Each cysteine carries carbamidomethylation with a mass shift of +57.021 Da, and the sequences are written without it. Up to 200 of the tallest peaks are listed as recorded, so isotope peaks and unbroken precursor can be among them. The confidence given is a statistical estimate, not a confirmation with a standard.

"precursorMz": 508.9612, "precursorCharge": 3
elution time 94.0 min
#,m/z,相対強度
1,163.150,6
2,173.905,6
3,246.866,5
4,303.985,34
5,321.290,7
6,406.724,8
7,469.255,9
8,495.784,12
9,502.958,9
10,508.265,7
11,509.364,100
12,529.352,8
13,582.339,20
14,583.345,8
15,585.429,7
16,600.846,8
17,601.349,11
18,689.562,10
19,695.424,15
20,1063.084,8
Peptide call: QPVPLTGHLLFFR (90%)
Modifications: none | Molecular formula: C74H113N19O16 | Backbone bonds with an ion: 5 of 12 | From protein: D-3-phosphoglycerate dehydrogenase (phgdh, F1QEY8) | Position in protein: 452-464 | Taxon: Danio rerio | Precursor neutral mass: 1523.862 Da | Stretches of unproven order: Q1-V3, P4-L5, T6-H8, F11-R13
Marked peaks:
y3 469.255
y4 582.339
y5 695.424
y8²⁺ 495.784
y10²⁺ 600.846
b8-H2O²⁺ 406.724
prec-H2O³⁺ 502.958
y4 M+1 583.345
y10²⁺ M+1 601.349

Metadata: Organism of origin: Danio rerio. Study of the role of Bbs1/BBSome in zebrafish photoreceptor outer segment protein composition. Outer segments were mechanically isolated and sucrose-gradient enriched from adult (5 month) zygotic bbs1 mutants and wild-type sibling controls (4 pooled samples each) and analysed by label-free quantitative proteomics. Conditions of this sample: material: photoreceptor outer segments (retina); genotype: bbs1 knockout; time: adult, 5 months; extract: sucrose gradient enriched outer segments. Protease used: trypsin. The instrument in this experiment was Q Exactive HF; ions were fragmented by HCD.